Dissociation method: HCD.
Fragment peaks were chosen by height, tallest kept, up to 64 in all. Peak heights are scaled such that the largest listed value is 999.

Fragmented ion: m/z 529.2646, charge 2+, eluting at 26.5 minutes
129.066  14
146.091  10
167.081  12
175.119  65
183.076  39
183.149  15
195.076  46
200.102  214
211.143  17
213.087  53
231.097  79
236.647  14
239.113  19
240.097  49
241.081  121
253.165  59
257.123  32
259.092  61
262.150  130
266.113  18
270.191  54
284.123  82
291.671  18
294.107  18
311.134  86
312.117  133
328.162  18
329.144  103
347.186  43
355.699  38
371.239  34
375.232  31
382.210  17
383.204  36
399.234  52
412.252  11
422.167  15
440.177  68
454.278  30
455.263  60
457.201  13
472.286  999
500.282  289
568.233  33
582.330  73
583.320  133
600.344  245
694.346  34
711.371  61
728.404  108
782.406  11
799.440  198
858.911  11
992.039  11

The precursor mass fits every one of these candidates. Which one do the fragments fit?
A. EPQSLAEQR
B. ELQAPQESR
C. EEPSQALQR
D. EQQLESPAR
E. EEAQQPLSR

Candidate E. Per candidate, the matched b and y ions number 1 for A, 2 for B, 3 for C, 1 for D and 9 for E.

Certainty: 99%
Ions assigned: 175.119 = y1 | 183.149 = internal PL-CO | 200.102 = internal AQ | 211.143 = internal PL | 231.097 = a2 | 236.647 = y4 2+ | 241.081 = b2-H2O | 257.123 = internal QQ | 259.092 = b2 | 262.150 = y2 | 291.671 = y5-H2O 2+ | 311.134 = internal EAQ-H2O | 312.117 = b3-H2O | 328.162 = internal AQQ | 329.144 = internal EAQ | 355.699 = y6-H2O 2+ | 375.232 = y3 | 440.177 = b4-H2O | 454.278 = y4-H2O | 455.263 = y4-NH3 | 457.201 = internal EAQQ | 472.286 = y4 | 568.233 = b5-H2O | 582.330 = y5-H2O | 583.320 = y5-NH3 | 600.344 = y5 | 711.371 = y6-NH3 | 728.404 = y6 | 782.406 = y7-NH3 | 799.440 = y7